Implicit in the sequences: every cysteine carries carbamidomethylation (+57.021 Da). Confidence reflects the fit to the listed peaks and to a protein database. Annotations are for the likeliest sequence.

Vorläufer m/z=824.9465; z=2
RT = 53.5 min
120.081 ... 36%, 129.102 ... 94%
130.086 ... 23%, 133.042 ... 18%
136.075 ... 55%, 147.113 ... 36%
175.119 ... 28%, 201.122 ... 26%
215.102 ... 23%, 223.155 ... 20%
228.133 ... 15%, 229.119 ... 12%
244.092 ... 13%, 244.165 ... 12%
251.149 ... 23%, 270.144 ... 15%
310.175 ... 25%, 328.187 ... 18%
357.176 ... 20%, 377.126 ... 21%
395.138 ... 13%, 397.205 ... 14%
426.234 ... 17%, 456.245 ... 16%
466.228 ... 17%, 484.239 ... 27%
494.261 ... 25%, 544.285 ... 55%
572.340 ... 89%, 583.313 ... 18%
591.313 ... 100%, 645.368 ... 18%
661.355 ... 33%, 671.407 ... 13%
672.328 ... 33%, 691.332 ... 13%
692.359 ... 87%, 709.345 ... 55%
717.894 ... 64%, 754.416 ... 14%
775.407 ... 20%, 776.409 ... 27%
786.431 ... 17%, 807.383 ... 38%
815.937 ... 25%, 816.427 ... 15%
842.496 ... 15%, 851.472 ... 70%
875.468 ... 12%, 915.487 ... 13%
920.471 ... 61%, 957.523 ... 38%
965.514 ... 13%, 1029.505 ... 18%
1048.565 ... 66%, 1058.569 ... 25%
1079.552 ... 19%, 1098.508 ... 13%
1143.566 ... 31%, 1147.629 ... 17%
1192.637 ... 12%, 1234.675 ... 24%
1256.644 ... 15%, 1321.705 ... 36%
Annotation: y1 (147.113) | y2 (310.175) | y3 (397.205) | y4 (494.261) | y5 (591.313) | y6 (692.359) | y7 (807.383) | y8 (920.471) | y9 (1048.565) | y10 (1147.629) | y11 (1234.675) | y12 (1321.705) | y12(2+) (661.355) | y13(2+) (717.894) | y14(2+) (775.407) | b2 (215.102) | b3 (328.187) | b8 (842.496) | b9 (957.523) | b10 (1058.569) | y1-H2O (129.102) | y1-NH3 (130.086) | b5-H2O (484.239) | b6-H2O (583.313) | p-H2O(2+) (815.937) | p-NH3(2+) (816.427) | int. IS (201.122) | int. DI (229.119) | immonium Y (136.075)
First choice: VDISSVKLDTPPSYK
Assignment confidence: 0.99
Calculated mass: 1647.8720 Da
Mass error: +3.9 ppm
Matched intensity: 56%
Backbone bonds with an ion: 14 of 14
Species: Nasonia vitripennis

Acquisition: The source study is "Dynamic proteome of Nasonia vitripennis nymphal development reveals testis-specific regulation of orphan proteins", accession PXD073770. The sample material stems from Nasonia vitripennis. Enzyme used for proteolysis: trypsin. What were the spectra measured on? Q Exactive HF.